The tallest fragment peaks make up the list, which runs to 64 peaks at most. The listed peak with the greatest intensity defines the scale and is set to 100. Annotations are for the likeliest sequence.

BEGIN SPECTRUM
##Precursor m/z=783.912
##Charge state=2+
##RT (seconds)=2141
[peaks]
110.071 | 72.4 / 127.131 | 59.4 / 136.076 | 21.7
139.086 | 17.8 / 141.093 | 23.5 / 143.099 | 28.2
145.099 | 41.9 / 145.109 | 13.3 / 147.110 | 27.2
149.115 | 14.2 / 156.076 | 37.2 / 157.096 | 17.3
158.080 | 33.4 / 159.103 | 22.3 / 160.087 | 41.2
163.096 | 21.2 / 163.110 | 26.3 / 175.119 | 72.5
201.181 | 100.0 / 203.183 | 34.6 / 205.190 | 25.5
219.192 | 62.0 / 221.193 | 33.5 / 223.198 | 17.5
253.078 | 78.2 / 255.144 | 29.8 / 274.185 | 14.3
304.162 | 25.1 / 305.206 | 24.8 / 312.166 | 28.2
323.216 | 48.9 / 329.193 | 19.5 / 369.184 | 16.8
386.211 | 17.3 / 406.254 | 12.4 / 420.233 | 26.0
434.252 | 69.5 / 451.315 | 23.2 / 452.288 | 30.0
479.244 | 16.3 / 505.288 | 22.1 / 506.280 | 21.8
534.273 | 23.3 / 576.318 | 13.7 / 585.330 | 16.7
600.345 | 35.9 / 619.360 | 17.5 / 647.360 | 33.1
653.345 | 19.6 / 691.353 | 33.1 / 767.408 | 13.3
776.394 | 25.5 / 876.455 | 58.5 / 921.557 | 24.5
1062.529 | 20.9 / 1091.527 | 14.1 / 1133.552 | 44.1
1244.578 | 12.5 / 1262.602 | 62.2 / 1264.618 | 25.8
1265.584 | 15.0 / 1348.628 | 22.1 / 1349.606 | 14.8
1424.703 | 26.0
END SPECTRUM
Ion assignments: y(1)+ (175.119); b(1)+ (434.252); y(8)+ (876.455); y(11)+ (1133.552); y(6)+ (600.345); b(4)+ (691.353); y(2)-NH3+ (255.144); y(3)-NH3+ (312.166); b(2)+ (505.288); y(10)+ (1062.529); y(3)+ (329.193); b(3)+ (576.318); a(1)+ (406.254)
Assignment: [iTRAQ8plex]-EAADFEGTIGPR
Confidence in the match: 90%
Formula: C61[13C]7H107N18[15N]O23
Explained intensity: 23%
Backbone bonds with an ion: 7 of 11
Organism: Penaeus vannamei

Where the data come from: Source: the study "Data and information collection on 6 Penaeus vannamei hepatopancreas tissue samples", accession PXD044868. The specimen is from Penaeus vannamei. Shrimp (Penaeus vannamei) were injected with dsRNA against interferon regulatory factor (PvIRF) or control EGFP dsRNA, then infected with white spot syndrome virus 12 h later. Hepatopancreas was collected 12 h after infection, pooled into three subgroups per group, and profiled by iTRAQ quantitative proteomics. Recorded for this sample: material: hepatopancreas; treatment: white spot syndrome virus infection; time: 12 h post infection. enzyme=trypsin. Note that the instrument was Q Exactive HF.